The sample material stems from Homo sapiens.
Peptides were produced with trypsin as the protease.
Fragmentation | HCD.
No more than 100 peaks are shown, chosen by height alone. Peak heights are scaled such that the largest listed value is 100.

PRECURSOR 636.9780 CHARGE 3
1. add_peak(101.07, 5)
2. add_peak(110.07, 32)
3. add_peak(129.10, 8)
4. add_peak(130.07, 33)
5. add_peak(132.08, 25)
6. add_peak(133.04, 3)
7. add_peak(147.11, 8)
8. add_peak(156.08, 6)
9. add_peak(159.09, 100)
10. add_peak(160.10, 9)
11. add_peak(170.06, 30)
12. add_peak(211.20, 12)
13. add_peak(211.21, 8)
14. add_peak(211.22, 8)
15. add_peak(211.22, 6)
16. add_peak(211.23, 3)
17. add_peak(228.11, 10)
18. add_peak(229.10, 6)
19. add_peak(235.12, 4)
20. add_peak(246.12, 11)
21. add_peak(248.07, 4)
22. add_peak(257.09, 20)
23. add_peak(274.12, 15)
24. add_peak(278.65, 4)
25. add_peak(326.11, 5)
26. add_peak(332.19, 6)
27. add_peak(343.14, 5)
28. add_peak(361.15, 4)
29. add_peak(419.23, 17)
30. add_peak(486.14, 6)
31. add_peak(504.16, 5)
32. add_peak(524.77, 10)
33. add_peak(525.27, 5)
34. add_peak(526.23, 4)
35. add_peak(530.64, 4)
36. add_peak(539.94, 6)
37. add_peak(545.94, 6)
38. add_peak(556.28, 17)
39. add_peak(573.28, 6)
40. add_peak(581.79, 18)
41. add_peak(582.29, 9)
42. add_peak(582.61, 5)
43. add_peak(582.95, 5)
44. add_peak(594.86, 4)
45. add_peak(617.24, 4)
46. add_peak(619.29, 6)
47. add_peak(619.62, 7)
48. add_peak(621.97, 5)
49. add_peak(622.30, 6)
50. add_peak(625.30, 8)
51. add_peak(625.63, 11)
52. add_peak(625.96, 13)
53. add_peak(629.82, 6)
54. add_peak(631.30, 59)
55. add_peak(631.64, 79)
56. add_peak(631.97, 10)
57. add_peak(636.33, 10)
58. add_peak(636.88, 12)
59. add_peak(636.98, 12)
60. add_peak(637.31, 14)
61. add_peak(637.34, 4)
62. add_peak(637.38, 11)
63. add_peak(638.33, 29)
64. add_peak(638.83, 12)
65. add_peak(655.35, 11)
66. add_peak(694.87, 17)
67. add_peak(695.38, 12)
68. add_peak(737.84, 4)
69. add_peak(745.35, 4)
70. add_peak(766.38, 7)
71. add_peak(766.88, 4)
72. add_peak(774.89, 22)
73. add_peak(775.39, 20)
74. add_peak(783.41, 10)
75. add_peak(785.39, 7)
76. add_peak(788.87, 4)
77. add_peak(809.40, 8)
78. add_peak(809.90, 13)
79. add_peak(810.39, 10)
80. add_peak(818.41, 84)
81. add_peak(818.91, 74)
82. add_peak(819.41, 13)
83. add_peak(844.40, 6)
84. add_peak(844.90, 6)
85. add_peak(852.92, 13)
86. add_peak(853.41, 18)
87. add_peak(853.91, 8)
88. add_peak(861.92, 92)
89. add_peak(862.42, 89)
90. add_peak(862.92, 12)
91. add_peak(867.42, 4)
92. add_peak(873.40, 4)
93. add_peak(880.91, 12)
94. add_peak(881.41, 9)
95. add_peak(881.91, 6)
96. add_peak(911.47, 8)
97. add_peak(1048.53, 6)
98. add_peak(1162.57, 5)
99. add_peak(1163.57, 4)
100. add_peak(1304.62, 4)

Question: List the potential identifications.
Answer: WSSC(+57.02)LLNHQQVHSGQK
Estimated probability: 99%

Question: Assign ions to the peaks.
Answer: y1 (147.11), y3 (332.19), y4 (419.23), y5 (556.28), y5²⁺ (278.65), y6 (655.35), y7 (783.41), y8 (911.47), y9 (1048.53), y9²⁺ (524.77), y10 (1162.57), y10²⁺ (581.79), y12²⁺ (694.87), y13²⁺ (774.89), y14²⁺ (818.41), y14³⁺ (545.94), y15²⁺ (861.92), b2 (274.12), b3 (361.15), y1-H2O (129.10), y7-NH3 (766.38), y10-NH3²⁺ (573.28), y11-NH3²⁺ (629.82), y14-H2O²⁺ (809.40), y14-NH3²⁺ (809.90), y15-H2O²⁺ (852.92), y15-NH3²⁺ (853.41), b3-H2O (343.14), b15-NH3²⁺ (873.40), a2 (246.12), prec-NH3³⁺ (631.30), prec³⁺ (636.98), int SC(+57.02) (248.07), immonium Q (101.07), immonium H (110.07), immonium C(cam) (133.04), immonium W (159.09), immonium W 13C (160.10), y9²⁺ 13C (525.27), y10²⁺ 13C (582.29), prec-NH3³⁺ 13C (631.64), prec-NH3³⁺ 13C2 (631.97), prec³⁺ 13C (637.31), y12²⁺ 13C (695.38), y13²⁺ 13C (775.39), y14-NH3²⁺ 13C (810.39), y14²⁺ 13C (818.91), y14²⁺ 13C2 (819.41), y15-NH3²⁺ 13C (853.91), y15²⁺ 13C (862.42), y15²⁺ 13C2 (862.92), y10 13C (1163.57)